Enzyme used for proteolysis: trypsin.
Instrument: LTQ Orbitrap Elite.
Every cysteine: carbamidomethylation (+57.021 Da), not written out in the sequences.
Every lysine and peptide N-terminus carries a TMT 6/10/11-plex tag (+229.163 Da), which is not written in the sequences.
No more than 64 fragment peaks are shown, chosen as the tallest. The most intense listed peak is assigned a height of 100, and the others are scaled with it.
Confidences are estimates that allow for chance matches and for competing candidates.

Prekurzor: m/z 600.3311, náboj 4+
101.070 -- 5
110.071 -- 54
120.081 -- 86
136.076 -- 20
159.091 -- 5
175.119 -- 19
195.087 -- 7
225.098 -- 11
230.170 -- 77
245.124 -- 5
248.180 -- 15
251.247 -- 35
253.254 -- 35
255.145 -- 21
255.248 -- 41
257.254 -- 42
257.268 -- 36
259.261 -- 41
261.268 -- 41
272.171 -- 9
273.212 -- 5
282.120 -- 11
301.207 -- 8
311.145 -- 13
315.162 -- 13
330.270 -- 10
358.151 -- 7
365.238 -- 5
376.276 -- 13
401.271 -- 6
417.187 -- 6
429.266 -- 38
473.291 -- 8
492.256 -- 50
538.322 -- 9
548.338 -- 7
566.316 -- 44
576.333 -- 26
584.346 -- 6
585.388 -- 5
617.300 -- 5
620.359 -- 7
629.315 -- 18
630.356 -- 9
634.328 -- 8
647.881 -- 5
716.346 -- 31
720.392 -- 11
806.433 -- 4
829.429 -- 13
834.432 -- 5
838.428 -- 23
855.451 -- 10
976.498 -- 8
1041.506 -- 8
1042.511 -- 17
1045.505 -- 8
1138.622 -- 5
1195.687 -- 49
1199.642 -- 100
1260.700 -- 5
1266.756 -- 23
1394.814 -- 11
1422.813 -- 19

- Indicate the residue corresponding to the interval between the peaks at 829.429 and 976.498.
  With a residue mass of 147.068, phenylalanine (F) matches the gap of 147.069.

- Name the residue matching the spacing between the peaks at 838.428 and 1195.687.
  They sit 357.259 apart, and that matches lysine (K) with a TMT 6/10/11-plex tag (residue mass 357.258).

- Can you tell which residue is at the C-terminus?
  Arginine [R].

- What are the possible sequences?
  AQFFDKVQFLSHGYPR (confidence 99%)

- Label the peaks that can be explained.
  120.081  imm F
230.170  tag ion
110.071  imm H
492.256  y4
1195.687  b6
429.266  b2
716.346  y6
576.333  b3
838.428  b5
255.145  y2-NH3
136.076  imm Y
175.119  y1
1422.813  b8
629.315  y5
315.162  y5(2+)
829.429  y7
282.120  internal SHG
225.098  internal SH
1394.814  a8
272.171  y2
301.207  b1
473.291  internal DK
976.498  y8
620.359  internal FDK
548.338  a3
195.087  internal HG
358.151  internal HGY
401.271  a2
647.881  b7(2+)
273.212  a1
101.070  imm Q
585.388  internal KVQ

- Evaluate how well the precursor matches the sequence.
  Calculated m/z 600.3323 implies an error of -1.9 ppm.